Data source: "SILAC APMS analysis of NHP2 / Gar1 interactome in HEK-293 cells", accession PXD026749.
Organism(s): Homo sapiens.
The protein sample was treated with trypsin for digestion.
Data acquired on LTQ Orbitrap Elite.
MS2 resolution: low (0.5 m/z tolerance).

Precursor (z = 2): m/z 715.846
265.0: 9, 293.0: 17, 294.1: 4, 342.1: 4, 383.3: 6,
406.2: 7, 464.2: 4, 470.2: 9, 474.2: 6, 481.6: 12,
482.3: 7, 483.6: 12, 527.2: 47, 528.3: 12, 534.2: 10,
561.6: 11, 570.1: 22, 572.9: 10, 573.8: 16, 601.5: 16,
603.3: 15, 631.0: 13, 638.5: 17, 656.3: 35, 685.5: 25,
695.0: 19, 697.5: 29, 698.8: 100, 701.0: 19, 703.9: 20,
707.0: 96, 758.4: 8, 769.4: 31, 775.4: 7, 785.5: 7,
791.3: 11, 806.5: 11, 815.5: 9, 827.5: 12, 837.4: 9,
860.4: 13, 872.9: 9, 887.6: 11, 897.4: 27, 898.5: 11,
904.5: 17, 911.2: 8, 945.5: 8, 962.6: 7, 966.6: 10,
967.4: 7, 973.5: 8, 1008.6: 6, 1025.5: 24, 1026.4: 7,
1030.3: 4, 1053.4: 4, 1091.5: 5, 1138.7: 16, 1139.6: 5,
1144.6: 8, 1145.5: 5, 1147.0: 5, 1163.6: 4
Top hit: YELQQLEGSSDR[+6.0201] [high]
Formula: C53[13C]6H93N17O24; Share of listed intensity explained: 44%; Organism: Homo sapiens; Order taken from the database: Y1-E2, S10-R12
Assigned peaks:
265.0: 9 [?], 293.0: 17 [b2], 294.1: 4 [?], 342.1: 4 [?], 383.3: 6 [y3],
406.2: 7 [b3], 464.2: 4 [?], 470.2: 9 [y4], 474.2: 6 [?], 481.6: 12 [?],
482.3: 7 [?], 483.6: 12 [?], 527.2: 47 [y5], 528.3: 12 [y5 isotope], 534.2: 10 [b4],
561.6: 11 [?], 570.1: 22 [y10^2], 572.9: 10 [?], 573.8: 16 [?], 601.5: 16 [?],
603.3: 15 [?], 631.0: 13 [?], 638.5: 17 [?], 656.3: 35 [y6], 685.5: 25 [?],
695.0: 19 [?], 697.5: 29 [?], 698.8: 100 [?], 701.0: 19 [?], 703.9: 20 [?],
707.0: 96 [p-H2O^2], 758.4: 8 [b6-NH3], 769.4: 31 [y7], 775.4: 7 [b6], 785.5: 7 [?],
791.3: 11 [?], 806.5: 11 [?], 815.5: 9 [?], 827.5: 12 [?], 837.4: 9 [?],
860.4: 13 [?], 872.9: 9 [?], 887.6: 11 [?], 897.4: 27 [y8], 898.5: 11 [y8 isotope],
904.5: 17 [b7], 911.2: 8 [?], 945.5: 8 [?], 962.6: 7 [?], 966.6: 10 [?],
967.4: 7 [?], 973.5: 8 [?], 1008.6: 6 [y9-NH3], 1025.5: 24 [y9], 1026.4: 7 [y9 isotope],
1030.3: 4 [?], 1053.4: 4 [?], 1091.5: 5 [?], 1138.7: 16 [y10], 1139.6: 5 [y10 isotope],
1144.6: 8 [?], 1145.5: 5 [?], 1147.0: 5 [?], 1163.6: 4 [?]